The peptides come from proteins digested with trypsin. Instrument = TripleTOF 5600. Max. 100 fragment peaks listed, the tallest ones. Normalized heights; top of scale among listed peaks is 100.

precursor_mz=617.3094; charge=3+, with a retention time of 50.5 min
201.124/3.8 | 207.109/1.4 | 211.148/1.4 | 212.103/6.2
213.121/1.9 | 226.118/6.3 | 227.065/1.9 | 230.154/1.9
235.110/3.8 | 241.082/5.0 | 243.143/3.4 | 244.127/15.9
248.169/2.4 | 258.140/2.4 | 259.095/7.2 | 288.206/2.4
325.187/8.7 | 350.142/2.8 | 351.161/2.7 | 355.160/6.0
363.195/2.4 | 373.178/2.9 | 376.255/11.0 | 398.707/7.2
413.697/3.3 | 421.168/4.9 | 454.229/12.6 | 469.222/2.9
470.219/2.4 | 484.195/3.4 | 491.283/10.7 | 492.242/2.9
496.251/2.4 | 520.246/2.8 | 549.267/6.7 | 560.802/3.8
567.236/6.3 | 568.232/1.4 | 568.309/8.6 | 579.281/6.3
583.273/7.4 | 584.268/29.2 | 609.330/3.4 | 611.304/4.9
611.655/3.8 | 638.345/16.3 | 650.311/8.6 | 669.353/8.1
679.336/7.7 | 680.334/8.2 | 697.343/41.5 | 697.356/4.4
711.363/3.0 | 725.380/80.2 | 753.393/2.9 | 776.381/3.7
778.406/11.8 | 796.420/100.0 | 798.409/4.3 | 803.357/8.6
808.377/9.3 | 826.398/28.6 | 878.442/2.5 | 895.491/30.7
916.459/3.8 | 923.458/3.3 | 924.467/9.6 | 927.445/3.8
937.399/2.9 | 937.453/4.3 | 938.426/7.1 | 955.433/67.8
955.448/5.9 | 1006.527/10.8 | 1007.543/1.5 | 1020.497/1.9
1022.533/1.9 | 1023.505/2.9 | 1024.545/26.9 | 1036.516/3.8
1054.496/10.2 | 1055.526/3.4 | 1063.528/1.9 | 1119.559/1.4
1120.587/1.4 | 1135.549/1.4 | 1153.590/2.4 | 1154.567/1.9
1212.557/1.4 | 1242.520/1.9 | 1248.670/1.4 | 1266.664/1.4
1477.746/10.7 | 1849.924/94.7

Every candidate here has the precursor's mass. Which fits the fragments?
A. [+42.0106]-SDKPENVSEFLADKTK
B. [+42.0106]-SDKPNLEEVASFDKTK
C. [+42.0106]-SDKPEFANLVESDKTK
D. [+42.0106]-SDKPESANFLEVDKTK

Option B: [+42.0106]-SDKPNLEEVASFDKTK. Looking at matched b and y ions, we get 6 for A, 22 for B, 6 for C and 6 for D.

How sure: confident, 99%
Fragment ions:
mz,ion
376.255,y3
491.283,y4
638.345,y5
725.380,y6
363.195,y6^2
796.420,y7
398.707,y7^2
895.491,y8
1024.545,y9
1153.590,y10
1266.664,y11
1477.746,y13
373.178,b3
470.219,b4
584.268,b5
697.356,b6
826.398,b7
413.697,b7^2
955.433,b8
1054.496,b9
1212.557,b11
680.334,b12^2
230.154,y2-H2O
778.406,y7-H2O
1006.527,y9-H2O
1135.549,y10-H2O
1248.670,y11-H2O
227.065,b2-H2O
355.160,b3-H2O
567.236,b5-NH3
679.336,b6-H2O
808.377,b7-H2O
938.426,b8-NH3
469.222,b8-H2O^2
669.353,a6
927.445,a8
611.304,precursor-H2O^3
1849.924,precursor
212.103,internal PN
235.110,internal SF
241.082,internal EE-H2O
244.127,internal DK
259.095,internal EE
325.187,internal PNL
421.168,internal ASFD
454.229,internal PNLE
492.242,internal FDKT
583.273,internal PNLEE